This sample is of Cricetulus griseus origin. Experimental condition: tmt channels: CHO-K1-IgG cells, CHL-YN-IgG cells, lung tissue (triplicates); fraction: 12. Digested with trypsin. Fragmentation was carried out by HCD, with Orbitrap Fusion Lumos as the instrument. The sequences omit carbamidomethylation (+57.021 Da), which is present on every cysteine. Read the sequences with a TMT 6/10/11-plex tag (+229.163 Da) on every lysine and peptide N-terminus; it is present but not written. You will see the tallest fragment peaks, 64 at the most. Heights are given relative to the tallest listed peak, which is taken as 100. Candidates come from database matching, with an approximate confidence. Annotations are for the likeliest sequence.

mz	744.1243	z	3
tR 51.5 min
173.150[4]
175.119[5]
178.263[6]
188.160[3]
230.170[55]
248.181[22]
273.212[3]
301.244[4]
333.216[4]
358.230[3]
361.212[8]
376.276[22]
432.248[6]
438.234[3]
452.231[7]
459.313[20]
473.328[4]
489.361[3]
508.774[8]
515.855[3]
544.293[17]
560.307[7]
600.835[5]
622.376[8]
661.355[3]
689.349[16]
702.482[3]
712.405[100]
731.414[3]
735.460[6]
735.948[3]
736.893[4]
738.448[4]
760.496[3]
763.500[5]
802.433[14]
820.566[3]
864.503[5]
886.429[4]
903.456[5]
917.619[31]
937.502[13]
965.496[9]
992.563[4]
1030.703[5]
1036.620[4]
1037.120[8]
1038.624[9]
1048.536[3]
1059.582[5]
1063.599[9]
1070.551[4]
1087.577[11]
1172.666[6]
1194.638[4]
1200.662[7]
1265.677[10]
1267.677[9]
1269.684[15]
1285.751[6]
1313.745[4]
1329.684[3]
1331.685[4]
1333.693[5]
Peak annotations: 376.276 y1 +K; 820.566 y3 +SK; 917.619 y4 +P; 459.313 y4 2+; 1030.703 y5 +I; 515.855 y5 2+; 903.456 b5; 452.231 b5 2+; 508.774 b6 2+ +I; 1087.577 b7 +A; 544.293 b7 2+; 1200.662 b8 +I; 600.835 b8 2+; 1313.745 b9 +I; 864.503 y11-H2O 2+; 886.429 b5-NH3; 1070.551 b7-NH3; 1059.582 a7; 1172.666 a8; 1285.751 a9; 738.448 parent-NH3 3+; 230.170 tag ion
Best candidate: RVCEEIAIIPSKK
Confidence: 0.99
PTMs: only the fixed ones | Elemental formula: C91[13C]12H179N22[15N]3O26S | Calculated mass: 2229.3487 Da | Mass error: +1.0 ppm | Backbone bonds with an ion: 7 of 12 | Neutral mass: 2229.351 Da